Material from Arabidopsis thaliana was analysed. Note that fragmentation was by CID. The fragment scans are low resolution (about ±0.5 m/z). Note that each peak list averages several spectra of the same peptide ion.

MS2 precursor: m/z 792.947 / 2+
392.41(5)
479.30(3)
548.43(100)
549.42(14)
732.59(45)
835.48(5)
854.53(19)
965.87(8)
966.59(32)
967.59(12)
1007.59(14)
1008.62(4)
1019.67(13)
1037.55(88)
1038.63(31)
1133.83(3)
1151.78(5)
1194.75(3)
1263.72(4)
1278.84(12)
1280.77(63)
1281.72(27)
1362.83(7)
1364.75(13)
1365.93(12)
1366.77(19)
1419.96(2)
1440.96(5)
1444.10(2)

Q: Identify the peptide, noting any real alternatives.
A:
1. [iTRAQ8plex]-SSVC[Carbamidomethyl]DIAPK[iTRAQ8plex] (0.99)

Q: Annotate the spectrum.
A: 392.41 is b1 | 479.30 is b2 | 548.43 is y2 | 549.42 is y2 iso1 | 732.59 is y4 | 835.48 is b5-H2O | 966.59 is b6 | 967.59 is b6 iso1 | 1007.59 is y6 | 1008.62 is y6 iso1 | 1019.67 is b7-H2O | 1037.55 is b7 | 1038.63 is b7 iso1

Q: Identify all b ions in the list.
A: b1, b2, b6 and b7.

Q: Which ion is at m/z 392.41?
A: m/z 392.41, ion b1, the first residue (S), charge 1+.